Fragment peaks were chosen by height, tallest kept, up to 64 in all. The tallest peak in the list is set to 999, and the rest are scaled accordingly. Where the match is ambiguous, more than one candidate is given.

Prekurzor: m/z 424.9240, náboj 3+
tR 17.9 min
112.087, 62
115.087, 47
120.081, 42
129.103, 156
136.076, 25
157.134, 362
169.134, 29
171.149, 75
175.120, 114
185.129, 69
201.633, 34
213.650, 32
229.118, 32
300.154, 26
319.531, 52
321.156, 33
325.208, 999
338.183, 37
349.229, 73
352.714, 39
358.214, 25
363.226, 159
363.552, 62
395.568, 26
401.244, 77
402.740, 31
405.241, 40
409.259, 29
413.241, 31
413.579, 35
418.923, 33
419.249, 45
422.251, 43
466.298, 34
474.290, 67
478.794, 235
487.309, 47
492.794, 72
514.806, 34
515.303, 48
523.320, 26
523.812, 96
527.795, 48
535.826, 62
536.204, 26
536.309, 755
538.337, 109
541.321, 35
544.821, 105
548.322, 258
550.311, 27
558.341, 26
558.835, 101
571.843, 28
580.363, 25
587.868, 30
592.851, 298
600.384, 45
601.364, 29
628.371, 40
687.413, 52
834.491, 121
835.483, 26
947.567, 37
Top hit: ALDLRRPIYR (prob. 99%)
Molecular formula: C57H97N19O14
Theoretical neutral mass: 1271.7462 Da
Precursor mass error: +3.1 ppm
Share of listed intensity explained: 68%
Bond coverage: 8 of 9
Neutral mass: 1271.750 Da
Order not fixed by the main ion series: P7-I8
Fragment matches:
112.087	Imm-R-NH3
136.076	Imm-Y
157.134	a2
175.120	y1
185.129	b2
229.118	int LD
300.154	b3
321.156	y2-NH3
325.208	y7+++
338.183	y2
352.714	y5++
363.226	b6++
363.552	y8+++
401.244	y9+++
413.241	b4
418.923	precursor-H2O+++
419.249	precursor-NH3+++
422.251	y6-NH3++
478.794	y7-NH3++
487.309	y7++
536.309	y8-NH3++
541.321	int DLRR
544.821	y8++
548.322	y4
592.851	y9-NH3++
601.364	y9++
Further peaks fit a co-eluting peptide: VVKIFSPKLSR, 3+, precursor 425.27. Ions: y5 600.384, y6 687.413, y7 834.491, y8 947.567

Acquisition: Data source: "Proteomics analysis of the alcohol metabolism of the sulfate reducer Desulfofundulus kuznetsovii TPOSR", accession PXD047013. Derived from Desulfofundulus sp. TPOSR. Experimental condition: strain: TPOSR (DSM 110707); genome: GCF_011393055.1; material: cells; treatment: lactate (20 mM) as electron donor; time: mid-exponential phase. The digestion used trypsin. Precursors were fragmented using HCD; instrument: Orbitrap Exploris 480.